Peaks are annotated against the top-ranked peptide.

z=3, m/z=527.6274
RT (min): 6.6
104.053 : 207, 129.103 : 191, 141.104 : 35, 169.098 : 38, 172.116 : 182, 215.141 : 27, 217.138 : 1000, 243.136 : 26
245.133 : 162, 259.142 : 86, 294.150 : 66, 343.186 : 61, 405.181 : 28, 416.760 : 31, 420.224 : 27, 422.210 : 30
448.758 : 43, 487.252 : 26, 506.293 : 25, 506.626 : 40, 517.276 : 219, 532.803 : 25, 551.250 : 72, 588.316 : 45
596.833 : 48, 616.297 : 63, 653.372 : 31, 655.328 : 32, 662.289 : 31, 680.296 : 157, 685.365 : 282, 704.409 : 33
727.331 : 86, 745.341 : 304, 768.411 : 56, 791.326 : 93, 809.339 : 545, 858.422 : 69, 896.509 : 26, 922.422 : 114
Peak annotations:
* 420.224 = y4
* 517.276 = y5 +P
* 259.142 = y5^2+
* 588.316 = y6 +A
* 685.365 = y7 +P
* 343.186 = y7^2+
* 596.833 = y11^2+
* 653.372 = y12^2+ +L
* 655.328 = b5
* 768.411 = b6 +L
* 896.509 = b7 +K
* 448.758 = b7^2+
* 532.803 = b9^2+ +PA
* 704.409 = b6-CH4SO
* 506.293 = prec-CH4SO^3+
* 104.053 = imm(M)
* 506.626 = prec-CH4SO^3+ M+1
Candidate peptides:
* M[Oxidation]KLHELKPAPGSTR (99%)
PTMs: oxidation on M1
Formula: C68H117N21O20S
Theoretical neutral mass: 1579.8504 Da
Intensity explained: 28%
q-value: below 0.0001
Protein match: Large ribosomal subunit protein uL15 (rplO, A0A8S0X3J8)
Residues: 1-14
Apparently also in the isolation window: MIEEEQM[Oxidation]K (2+), giving b2 245.133, y2 294.150, y3 422.210, y4 551.250, y5 680.296, y6 809.339, y7 922.422

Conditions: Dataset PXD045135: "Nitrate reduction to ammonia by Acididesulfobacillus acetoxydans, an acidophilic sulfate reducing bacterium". Biological source: Acididesulfobacillus acetoxydans. Experimental condition: strain: DSM 29876; material: cells; medium: anoxic basal medium with glycerol and yeast extract; time: mid-exponential phase; treatment: nitrate as electron acceptor (20 mM nitrate). Digestion protease: trypsin. The instrument in this experiment was Orbitrap Exploris 480; ions were fragmented by HCD.